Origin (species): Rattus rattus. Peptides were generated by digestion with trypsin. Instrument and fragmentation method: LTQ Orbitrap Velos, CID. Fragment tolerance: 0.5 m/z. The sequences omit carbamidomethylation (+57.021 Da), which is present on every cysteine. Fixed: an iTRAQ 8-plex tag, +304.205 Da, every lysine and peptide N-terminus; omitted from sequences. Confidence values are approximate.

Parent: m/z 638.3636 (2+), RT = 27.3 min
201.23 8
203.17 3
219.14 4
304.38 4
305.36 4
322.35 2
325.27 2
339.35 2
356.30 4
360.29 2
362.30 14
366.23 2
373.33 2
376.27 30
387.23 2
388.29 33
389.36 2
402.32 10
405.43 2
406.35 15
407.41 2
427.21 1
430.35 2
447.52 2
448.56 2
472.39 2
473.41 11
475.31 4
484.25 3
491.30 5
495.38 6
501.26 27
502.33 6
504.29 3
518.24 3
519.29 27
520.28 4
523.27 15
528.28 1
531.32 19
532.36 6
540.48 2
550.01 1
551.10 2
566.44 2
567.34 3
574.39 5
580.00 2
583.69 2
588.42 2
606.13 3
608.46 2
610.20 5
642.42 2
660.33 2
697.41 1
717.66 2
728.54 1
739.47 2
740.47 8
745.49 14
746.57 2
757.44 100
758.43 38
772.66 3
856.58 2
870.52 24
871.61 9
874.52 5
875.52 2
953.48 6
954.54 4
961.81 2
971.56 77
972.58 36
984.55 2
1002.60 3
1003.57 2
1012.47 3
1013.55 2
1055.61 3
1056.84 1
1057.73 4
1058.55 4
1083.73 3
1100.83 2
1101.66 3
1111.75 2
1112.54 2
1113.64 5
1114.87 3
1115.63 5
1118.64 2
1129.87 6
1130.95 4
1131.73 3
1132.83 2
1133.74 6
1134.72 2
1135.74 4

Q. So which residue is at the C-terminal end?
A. Arginine, R.

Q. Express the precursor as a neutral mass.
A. 1274.713 Da, from (m/z − 1.00728) × 2.

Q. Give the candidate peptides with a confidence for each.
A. {"TIPEEQVR": "99%"}

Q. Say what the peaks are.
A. 757.44 [y6] | 758.43 [y6 13C] | 519.29 [b2] | 501.26 [b2-H2O] | 870.52 [y7] | 531.32 [y4] | 406.35 [b1] | 745.49 [b4] | 402.32 [y3] | 871.61 [y7 13C] | 740.47 [y6-NH3] | 532.36 [y4 13C] | 502.33 [b2-H2O 13C] | 491.30 [a2] | 874.52 [b5] | 520.28 [b2 13C] | 1101.66 [b7] | 1083.73 [b7-H2O] | 1002.60 [b6] | 407.41 [b1 13C] | 746.57 [b4 13C] | 739.47 [y6-H2O] | 588.42 [a3] | 875.52 [b5 13C] | 1003.57 [b6 13C]

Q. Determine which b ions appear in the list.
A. b1, b2, b4, b5, b6 and b7.